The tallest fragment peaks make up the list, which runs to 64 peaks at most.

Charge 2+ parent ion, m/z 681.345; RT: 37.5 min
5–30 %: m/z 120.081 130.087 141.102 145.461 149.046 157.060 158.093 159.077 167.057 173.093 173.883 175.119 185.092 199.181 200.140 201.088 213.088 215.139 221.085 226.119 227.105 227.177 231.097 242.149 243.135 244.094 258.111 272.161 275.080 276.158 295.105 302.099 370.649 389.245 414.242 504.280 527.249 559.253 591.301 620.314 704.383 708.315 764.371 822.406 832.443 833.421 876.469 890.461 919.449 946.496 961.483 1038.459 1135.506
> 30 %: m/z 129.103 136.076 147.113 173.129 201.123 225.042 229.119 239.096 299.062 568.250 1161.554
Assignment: SIAEEQISDLEK (confidence 0.99)
Mods: none
Residues whose order the peaks leave open: S1-I2, S8-D9
What each peak is: 147.11: y1 | 276.16: y2 | 389.25: y3 | 591.30: y5 | 704.38: y6 | 832.44: y7 | 961.48: y8 | 1161.55: y10 | 201.12: b2 | 272.16: b3 | 129.10: y1-H2O | 130.09: y1-NH3 | 173.13: a2

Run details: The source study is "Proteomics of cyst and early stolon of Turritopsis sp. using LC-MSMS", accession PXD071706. Sample conditions: organism: Turritopsis sp; material: early stolon; treatment: mechanical injury. Proteins were digested with trypsin. The spectra come from LTQ Orbitrap, and fragmentation was by HCD.